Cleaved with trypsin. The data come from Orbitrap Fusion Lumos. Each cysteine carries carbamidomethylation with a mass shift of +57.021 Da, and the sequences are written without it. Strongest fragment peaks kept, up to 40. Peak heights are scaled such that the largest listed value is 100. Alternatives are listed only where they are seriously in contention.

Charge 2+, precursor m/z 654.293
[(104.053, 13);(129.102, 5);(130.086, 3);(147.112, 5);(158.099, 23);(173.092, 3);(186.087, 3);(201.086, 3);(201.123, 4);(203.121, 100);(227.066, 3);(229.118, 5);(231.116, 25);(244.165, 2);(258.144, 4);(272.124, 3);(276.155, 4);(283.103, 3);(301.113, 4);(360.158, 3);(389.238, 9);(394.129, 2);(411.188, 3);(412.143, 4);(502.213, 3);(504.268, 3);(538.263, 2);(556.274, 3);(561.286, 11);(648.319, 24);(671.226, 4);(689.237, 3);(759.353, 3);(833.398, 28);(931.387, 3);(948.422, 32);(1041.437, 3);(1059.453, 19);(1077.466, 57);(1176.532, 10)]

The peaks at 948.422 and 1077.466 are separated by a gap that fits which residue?
Spacing 129.044 -> glutamate (E), residue mass 129.043.

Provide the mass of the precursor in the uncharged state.
1306.571 Da, which is the difference m/z − 1.00728 multiplied by 2.

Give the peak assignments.
y1+	147.112
y2+	276.155
y3+	389.238
y4+	504.268
y5+	561.286
y6+	648.319
y8+	833.398
y9+	948.422
y10+	1077.466
y11+	1176.532
b2+	231.116
b3+	360.158
y1-H2O+	129.102
y1-NH3+	130.086
y2-H2O+	258.144
y7-NH3+	759.353
y10-H2O+	1059.453
a2+	203.121
int GQ	186.087
int VE-CO	201.123
int VE	229.118
int DGQ	301.113
Imm-M	104.053

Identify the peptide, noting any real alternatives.
MVEDGQSGDLEK (prob. 99%)

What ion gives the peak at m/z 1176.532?
m/z 1176.532 = y11+; the last 11 residues (VEDGQSGDLEK), charge 1+.

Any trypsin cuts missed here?
No.